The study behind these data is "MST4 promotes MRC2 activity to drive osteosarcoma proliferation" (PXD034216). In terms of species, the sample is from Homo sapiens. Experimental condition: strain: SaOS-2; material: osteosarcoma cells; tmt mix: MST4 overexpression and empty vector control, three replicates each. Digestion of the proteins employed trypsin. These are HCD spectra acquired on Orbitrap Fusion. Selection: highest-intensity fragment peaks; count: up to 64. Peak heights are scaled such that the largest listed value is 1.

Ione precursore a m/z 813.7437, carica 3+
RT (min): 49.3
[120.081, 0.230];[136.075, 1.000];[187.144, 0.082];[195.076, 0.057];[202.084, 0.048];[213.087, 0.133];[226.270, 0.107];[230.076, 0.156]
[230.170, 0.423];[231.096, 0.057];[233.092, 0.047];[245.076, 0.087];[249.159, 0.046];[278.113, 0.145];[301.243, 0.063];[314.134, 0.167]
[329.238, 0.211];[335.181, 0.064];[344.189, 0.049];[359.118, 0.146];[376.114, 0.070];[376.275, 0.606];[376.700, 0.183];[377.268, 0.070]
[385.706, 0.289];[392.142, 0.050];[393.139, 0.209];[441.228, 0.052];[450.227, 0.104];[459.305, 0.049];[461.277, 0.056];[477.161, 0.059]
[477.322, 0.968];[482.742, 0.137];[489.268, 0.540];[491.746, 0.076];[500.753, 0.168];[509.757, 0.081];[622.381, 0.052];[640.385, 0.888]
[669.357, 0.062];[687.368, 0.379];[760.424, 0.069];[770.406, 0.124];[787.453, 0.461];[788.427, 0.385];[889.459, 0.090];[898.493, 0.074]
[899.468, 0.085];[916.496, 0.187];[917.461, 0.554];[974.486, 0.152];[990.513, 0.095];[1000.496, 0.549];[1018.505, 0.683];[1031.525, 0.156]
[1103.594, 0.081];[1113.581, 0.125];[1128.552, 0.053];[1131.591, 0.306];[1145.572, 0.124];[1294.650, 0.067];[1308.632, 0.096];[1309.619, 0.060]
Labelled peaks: 376.28 -> y1 +K[+229.1629], 477.32 -> y2 +T, 640.39 -> y3 +Y, 787.45 -> y4 +F, 916.50 -> y5 +E, 1031.53 -> y6 +D, 1145.57 -> y7 +N, 1308.63 -> y8 +Y, 329.24 -> b1 +[+229.1629]-V, 489.27 -> b2 +C[+57.0215], 687.37 -> b4 +PT, 917.46 -> b6 +TE, 1018.51 -> b7 +T, 1131.59 -> b8 +I, 1294.65 -> b9 +Y, 622.38 -> y3-18, 898.49 -> y5-18, 899.47 -> y5-17, 669.36 -> b4-18, 770.41 -> b5-18, 1000.50 -> b7-18, 1113.58 -> b8-18, 301.24 -> a1, 461.28 -> a2, 889.46 -> a6, 990.51 -> a7, 1103.59 -> a8, 213.09 -> int TE-18, 230.08 -> int ND, 231.10 -> int TE, 245.08 -> int DE, 278.11 -> int YN, 359.12 -> int NDE, 392.14 -> int DEF, 393.14 -> int YND, 120.08 -> Imm-F, 136.08 -> Imm-Y, 230.17 -> whole tag
Possible identities:
1. [+229.1629]-VC[+57.0215]PTTETIYNDEFYTK[+229.1629]: 99%
Modifications: a TMT 6/10/11-plex tag on the N-terminus, carbamidomethylation on C2 and a TMT 6/10/11-plex tag on K16
Bond coverage: 13 of 15
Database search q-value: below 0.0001
Protein match: Ubiquitin-like modifier-activating enzyme 6 (UBA6, A0AVT1)
Measured neutral mass: 2438.209 Da